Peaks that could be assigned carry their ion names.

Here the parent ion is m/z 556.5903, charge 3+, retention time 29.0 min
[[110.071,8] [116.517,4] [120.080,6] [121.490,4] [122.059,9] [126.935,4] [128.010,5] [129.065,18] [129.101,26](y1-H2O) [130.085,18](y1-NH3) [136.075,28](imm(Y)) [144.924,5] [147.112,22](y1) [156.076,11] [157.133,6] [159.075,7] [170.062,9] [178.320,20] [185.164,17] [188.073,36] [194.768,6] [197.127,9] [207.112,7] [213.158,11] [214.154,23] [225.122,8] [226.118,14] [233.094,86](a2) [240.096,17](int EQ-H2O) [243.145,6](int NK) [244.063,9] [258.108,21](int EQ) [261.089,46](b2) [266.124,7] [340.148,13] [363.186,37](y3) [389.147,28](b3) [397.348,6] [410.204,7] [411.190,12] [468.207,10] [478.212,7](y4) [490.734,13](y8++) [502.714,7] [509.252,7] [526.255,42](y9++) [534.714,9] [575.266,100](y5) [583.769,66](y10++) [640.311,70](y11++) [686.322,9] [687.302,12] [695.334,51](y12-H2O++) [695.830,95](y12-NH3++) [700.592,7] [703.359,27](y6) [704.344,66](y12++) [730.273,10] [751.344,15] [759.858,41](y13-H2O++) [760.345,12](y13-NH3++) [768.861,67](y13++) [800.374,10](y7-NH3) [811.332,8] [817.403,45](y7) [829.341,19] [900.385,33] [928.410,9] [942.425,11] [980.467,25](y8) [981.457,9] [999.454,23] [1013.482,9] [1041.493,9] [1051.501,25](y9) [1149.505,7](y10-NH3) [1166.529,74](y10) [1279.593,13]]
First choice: MEQIDAYNKPDSEK (very high, 99%)
Modifications: none | Molecular formula: C70H110N18O27S | Calculated monoisotopic mass: 1666.7509 Da | Precursor error: -1.1 ppm | Explained intensity: 69% | Bonds covered: 12 of 13 | Order not fixed by the main ion series: S12-E13

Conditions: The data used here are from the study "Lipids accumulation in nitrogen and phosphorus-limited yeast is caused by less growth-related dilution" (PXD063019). The study's record names Yarrowia lipolytica and Rhodotorula toruloides. Sample details: strain: IFO0880; material: cells; method: label-free data-dependent acquisition, Orbitrap Fusion Lumos. Digest: trypsin. Fragmentation by HCD.